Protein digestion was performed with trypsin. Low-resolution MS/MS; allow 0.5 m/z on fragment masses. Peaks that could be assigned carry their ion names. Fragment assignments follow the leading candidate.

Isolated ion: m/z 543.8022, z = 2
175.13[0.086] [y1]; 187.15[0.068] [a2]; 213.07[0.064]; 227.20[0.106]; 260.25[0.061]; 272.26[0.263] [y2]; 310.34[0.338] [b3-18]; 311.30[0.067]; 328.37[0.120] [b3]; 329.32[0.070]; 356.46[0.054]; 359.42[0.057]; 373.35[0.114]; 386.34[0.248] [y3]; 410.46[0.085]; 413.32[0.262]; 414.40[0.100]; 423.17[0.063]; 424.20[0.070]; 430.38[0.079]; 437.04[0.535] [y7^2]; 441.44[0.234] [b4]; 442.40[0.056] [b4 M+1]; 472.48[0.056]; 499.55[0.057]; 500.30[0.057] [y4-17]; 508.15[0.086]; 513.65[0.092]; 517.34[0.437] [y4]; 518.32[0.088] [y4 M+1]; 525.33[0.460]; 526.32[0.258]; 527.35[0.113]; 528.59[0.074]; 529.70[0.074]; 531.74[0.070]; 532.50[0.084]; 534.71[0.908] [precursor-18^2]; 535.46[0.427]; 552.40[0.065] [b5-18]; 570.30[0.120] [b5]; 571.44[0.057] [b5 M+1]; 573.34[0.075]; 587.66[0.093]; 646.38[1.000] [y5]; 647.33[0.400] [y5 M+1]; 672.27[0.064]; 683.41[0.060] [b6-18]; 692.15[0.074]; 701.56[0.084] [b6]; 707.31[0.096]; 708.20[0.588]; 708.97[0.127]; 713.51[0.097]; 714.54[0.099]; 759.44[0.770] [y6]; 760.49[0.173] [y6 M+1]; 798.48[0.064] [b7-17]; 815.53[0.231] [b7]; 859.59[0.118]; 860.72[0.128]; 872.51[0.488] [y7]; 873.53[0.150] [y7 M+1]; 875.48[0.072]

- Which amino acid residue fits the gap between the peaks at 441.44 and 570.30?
  For a gap of 128.86, the match is glutamate (E), with residue mass 129.04.

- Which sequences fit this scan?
  LTIIEMNPR (prob. 99%)